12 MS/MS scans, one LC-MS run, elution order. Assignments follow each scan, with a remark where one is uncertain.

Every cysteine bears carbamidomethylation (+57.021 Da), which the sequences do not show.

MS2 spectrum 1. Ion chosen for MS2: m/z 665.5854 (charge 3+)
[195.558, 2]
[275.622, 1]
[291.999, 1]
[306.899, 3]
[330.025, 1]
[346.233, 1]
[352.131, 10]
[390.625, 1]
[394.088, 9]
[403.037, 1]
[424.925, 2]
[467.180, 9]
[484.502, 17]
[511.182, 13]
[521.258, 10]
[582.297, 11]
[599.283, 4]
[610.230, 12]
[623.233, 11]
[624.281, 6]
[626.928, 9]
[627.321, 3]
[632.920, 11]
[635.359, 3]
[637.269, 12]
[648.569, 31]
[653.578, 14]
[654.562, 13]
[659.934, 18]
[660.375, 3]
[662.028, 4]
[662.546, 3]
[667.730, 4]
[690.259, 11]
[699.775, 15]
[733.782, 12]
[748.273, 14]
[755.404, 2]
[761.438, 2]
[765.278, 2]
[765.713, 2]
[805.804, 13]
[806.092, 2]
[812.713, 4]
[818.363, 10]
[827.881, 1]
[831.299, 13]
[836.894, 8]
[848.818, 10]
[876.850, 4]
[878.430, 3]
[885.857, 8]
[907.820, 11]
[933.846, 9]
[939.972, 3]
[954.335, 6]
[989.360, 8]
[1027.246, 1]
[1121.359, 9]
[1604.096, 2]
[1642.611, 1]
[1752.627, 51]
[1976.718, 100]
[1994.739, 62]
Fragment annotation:
511.182	y8 2+
690.259	y11 2+
1752.627	y15
933.846	y16 2+
632.920	p-H3PO4 3+
1994.739	p
Ranked matches: {"QNGSNDSDRY(ph)SDNEEGK": "45%", "QNGSNDSDRYS(ph)DNEEGK": "35%", "QNGSNDS(ph)DRYSDNEEGK": "10%"}
Protein's organism: Homo sapiens

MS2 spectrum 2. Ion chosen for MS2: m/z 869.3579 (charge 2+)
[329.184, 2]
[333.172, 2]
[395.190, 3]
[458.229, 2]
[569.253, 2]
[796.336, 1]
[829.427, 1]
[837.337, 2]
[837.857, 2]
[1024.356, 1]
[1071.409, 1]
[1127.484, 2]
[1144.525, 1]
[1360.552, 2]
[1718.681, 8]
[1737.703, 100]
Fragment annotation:
1024.356	y8
329.184	b3
458.229	b4
1144.525	b10
569.253	b5-NH3
1127.484	b10-NH3
1737.703	p
Ranked matches: {"AKEEQQDDTVY(ph)M(ox)GK": "85%", "something unlisted": "15%"}
Elemental formula: C68H109N18O31PS
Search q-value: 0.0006
Protein's organism: Homo sapiens

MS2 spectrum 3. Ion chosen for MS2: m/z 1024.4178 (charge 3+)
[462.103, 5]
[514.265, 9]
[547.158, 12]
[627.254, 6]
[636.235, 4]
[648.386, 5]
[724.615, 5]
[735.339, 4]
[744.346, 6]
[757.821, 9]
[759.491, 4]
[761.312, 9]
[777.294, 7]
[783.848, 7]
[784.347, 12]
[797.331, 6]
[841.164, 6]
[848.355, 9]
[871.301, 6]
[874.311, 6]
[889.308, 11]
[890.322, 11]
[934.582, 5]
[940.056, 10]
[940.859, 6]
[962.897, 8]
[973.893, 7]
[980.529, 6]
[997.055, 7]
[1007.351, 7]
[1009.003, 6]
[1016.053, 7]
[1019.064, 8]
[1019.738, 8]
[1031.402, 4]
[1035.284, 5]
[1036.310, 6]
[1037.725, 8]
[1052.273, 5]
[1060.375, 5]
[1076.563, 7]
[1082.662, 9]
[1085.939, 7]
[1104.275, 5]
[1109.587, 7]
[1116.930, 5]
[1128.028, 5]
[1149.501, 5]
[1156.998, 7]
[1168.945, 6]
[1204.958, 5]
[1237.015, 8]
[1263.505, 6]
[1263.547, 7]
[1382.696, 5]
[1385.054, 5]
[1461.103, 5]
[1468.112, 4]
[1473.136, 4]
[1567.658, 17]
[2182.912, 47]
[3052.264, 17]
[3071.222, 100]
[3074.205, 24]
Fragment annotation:
735.339	y8
627.254	y12 2+
2182.912	y20
1263.547	y23 2+
1385.054	y24 2+
889.308	b7
871.301	b7-H2O
3071.222	p
Ranked matches: {"QSSY(ph)SQQPYNNQGQQQNM(ox)ESSGSQGGR": "55%", "something unlisted": "45%"}

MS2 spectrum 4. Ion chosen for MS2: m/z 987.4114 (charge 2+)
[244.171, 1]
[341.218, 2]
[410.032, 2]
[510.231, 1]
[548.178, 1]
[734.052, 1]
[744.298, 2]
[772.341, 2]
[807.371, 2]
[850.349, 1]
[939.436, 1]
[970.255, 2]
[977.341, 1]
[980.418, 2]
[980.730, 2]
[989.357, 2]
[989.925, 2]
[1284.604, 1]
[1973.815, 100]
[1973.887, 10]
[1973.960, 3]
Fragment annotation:
341.218	y3
548.178	b5
1973.815	p
Ranked matches: {"GPS(ph)PEGSSSTESSPEHPPK": "35%", "GPSPEGSSSTESS(ph)PEHPPK": "10%", "something unlisted": "55%"}

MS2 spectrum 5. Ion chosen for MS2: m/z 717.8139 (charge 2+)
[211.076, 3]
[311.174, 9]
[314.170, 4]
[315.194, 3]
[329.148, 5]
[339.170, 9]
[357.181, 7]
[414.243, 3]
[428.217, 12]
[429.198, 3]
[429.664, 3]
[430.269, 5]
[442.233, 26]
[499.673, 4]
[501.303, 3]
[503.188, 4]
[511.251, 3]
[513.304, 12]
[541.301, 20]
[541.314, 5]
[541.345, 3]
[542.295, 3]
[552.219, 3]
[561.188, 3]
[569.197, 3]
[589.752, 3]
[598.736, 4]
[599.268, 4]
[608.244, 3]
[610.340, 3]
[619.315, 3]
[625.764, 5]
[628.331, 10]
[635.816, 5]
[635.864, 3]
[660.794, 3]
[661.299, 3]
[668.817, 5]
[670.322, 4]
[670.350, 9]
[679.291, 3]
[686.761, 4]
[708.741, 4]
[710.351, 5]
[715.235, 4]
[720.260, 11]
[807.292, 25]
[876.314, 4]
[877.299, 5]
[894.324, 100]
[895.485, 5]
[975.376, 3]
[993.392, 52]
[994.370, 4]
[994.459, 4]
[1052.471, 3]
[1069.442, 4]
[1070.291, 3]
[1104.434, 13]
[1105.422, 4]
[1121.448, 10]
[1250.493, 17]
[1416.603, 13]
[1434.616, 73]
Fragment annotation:
720.260	y5
807.292	y6
894.324	y7
993.392	y8
1121.448	y9
1250.493	y10
314.170	b3
442.233	b4
541.301	b5
628.331	b6
876.314	y7-H2O
877.299	y7-NH3
975.376	y8-H2O
1104.434	y9-NH3
552.219	y9-H2O 2+
513.304	a5
668.817	p-H3PO4 2+
1434.616	p
329.148	int(AEQ)
428.217	int(AEQV)
Ranked matches: {"LAEQVSSY(ph)NESK": "99%"}
Elemental formula: C57H92N15O26P
Protein's organism: Homo sapiens

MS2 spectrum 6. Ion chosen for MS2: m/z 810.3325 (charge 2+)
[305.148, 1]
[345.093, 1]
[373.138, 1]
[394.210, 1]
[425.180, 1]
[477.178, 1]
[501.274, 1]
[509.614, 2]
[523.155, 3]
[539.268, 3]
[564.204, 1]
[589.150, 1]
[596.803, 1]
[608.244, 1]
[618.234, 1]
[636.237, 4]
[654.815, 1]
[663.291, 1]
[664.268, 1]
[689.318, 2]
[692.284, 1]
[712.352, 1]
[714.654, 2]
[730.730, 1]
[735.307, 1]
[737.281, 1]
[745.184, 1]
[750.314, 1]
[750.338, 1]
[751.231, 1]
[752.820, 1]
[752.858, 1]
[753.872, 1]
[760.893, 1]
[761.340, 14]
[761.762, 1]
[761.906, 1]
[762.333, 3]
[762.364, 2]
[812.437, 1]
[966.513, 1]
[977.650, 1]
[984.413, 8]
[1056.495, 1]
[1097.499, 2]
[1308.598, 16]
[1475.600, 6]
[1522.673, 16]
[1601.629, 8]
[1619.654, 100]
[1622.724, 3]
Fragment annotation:
477.178	y3
564.204	y4
750.314	y6
984.413	y8
1097.499	y9
1308.598	y11
654.815	y11 2+
1475.600	y12
523.155	b5
636.237	b6
737.281	b13 2+
689.318	y12-H3PO4 2+
425.180	b5-H3PO4
618.234	b6-H2O
608.244	a6
761.340	p-H3PO4 2+
1619.654	p
Ranked matches: {"SGS(ph)PNLPHSVSSY(ph)K": "85%", "SGS(ph)PNLPHSVSS(ph)YK": "10%"}
Elemental formula: C63H100N18O28P2
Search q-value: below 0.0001
Protein's organism: Homo sapiens

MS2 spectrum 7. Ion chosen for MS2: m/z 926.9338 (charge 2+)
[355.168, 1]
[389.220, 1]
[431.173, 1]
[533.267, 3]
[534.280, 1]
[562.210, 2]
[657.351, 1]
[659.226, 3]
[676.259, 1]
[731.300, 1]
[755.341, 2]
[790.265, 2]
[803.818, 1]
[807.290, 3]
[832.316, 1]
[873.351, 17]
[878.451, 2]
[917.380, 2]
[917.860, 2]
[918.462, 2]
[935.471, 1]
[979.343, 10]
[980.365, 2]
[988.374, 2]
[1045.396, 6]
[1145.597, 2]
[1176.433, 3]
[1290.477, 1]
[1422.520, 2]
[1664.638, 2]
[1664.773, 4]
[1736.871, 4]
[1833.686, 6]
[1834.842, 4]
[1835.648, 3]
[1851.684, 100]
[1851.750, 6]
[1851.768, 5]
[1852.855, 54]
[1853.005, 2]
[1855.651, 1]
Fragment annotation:
935.471	y8
1145.597	y10
657.351	y12 2+
1664.773	y15
355.168	b4-H3PO4
1852.855	p
Ranked matches: {"TSPS(ph)SPAPLPHQEATPR": "40%", "TSPSS(ph)PAPLPHQEATPR": "30%", "TS(ph)PSSPAPLPHQEATPR": "10%", "T(ph)SPSSPAPLPHQEATPR": "5%"}
Protein's organism: Homo sapiens

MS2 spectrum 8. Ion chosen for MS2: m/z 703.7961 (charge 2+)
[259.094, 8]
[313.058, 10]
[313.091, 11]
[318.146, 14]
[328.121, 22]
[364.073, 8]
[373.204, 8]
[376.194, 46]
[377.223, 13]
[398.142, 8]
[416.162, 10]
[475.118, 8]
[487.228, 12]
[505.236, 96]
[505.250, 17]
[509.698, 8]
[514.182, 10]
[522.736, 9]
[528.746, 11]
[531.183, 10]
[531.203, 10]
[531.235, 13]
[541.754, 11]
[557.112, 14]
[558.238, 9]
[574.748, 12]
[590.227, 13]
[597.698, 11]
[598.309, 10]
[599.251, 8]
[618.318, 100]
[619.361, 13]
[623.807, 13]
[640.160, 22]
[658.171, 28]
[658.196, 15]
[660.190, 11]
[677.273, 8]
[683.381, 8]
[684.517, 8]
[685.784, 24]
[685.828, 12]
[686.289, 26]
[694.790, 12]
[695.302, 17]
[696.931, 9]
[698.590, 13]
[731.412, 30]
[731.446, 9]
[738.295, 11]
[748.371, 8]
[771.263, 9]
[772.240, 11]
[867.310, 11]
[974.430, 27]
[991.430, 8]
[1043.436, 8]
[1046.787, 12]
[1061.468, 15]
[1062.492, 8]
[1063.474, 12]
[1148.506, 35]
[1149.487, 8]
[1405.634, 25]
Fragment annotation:
376.194	y3
505.236	y4
618.318	y5
731.412	y6
974.430	y7
1061.468	y8
531.235	y8 2+
1148.506	y9
574.748	y9 2+
259.094	b2
487.228	y4-H2O
1043.436	y8-H2O
658.171	b5-H2O
771.263	b6-H2O
694.790	p-H2O 2+
531.183	int(SSY(ph)I)
599.251	int(Y(ph)ILE)
Ranked matches: {"EESSY(ph)ILESNR": "99%"}
Elemental formula: C55H88N15O26P
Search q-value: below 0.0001
Protein's organism: Homo sapiens

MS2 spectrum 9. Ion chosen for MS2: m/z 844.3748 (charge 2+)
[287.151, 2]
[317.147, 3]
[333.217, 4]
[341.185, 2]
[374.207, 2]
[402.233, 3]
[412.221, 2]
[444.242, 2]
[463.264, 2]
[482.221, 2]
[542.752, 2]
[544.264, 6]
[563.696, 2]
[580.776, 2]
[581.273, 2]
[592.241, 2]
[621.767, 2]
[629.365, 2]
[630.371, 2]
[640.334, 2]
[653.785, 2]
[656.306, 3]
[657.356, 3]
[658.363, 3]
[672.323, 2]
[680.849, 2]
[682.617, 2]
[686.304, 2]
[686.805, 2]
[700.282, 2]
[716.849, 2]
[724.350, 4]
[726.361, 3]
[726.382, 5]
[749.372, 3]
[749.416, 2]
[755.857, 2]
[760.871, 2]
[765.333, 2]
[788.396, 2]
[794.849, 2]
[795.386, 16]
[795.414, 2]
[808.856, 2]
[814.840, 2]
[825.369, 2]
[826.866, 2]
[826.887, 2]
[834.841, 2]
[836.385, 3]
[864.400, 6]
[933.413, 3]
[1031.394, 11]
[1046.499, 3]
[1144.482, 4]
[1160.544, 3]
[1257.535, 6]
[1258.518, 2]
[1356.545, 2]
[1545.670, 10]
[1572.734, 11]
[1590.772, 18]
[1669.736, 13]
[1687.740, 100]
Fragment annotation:
795.386	y7
1572.734	y14
341.185	b3
765.333	b7
1258.518	b11
412.221	y4-H2O
795.414	b8-H3PO4
1160.544	b11-H3PO4
580.776	b11-H3PO4 2+
581.273	b11-H3PO4 2+ iso1
Ranked matches: {"DKPGSS(ph)LQSFMPEGK": "50%", "DKPGS(ph)SLQSFMPEGK": "40%"}
Protein's organism: Homo sapiens

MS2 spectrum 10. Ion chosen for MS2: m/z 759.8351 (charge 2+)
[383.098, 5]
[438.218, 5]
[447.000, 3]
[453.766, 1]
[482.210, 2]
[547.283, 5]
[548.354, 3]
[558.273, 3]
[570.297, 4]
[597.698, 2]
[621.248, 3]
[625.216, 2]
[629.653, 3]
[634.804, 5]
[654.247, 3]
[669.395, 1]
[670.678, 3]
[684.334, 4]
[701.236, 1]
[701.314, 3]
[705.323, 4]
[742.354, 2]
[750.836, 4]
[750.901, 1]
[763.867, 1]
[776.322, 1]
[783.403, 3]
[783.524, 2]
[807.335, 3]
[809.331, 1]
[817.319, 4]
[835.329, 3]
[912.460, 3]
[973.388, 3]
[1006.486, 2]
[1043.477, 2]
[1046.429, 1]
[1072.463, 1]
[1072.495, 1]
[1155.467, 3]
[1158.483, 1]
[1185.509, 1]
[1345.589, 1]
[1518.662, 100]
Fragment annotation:
547.283	y5
684.334	y6
783.403	y7
912.460	y8
1155.467	y9
835.329	b6
1158.483	b9
817.319	b6-H2O
807.335	a6
750.836	p-H2O 2+
1518.662	p
Ranked matches: {"YSLY(ph)EVHVSGER": "90%"}
Elemental formula: C64H96N17O24P
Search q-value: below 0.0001
Protein's organism: Homo sapiens

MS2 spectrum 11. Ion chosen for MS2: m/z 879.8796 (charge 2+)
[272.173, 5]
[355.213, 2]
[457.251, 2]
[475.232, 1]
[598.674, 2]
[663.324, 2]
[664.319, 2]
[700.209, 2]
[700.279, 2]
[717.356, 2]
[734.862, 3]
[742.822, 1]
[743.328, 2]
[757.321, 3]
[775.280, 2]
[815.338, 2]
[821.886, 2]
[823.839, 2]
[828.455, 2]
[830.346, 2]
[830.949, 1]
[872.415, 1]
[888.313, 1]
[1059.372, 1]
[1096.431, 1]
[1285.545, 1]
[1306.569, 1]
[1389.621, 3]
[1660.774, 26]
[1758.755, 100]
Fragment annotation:
272.173	y2
663.324	y5
872.415	b7
1096.431	b9
1306.569	b11
355.213	y3-H3PO4
717.356	b6-H2O
1389.621	b12-H3PO4
1758.755	p
Ranked matches: {"IYLESEHGS(ph)PLT(ph)PR": "80%", "IY(ph)LESEHGSPLT(ph)PR": "10%", "something unlisted": "10%"}
Protein's organism: Homo sapiens

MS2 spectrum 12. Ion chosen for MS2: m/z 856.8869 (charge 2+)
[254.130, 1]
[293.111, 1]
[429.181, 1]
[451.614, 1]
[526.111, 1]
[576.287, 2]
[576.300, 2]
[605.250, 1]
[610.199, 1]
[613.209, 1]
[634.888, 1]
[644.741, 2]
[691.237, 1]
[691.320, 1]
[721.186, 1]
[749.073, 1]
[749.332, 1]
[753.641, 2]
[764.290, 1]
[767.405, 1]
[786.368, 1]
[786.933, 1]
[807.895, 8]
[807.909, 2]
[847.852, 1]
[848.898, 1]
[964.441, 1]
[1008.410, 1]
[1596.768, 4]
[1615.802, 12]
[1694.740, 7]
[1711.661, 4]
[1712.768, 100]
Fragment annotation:
576.300	y6
691.320	y7
964.441	y9
749.332	b6
807.895	p-H3PO4 2+
1712.768	p
Ranked matches: {"NRPTS(ph)ISWDGLDSGK": "35%", "NRPT(ph)SISWDGLDSGK": "20%", "something unlisted": "45%"}

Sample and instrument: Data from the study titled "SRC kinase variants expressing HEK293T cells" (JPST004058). Source species: Homo sapiens. Recorded for this sample: strain: HEK293T; material: cell lysate; extract: TiO2 phosphopeptide enrichment. Protein cleavage by trypsin.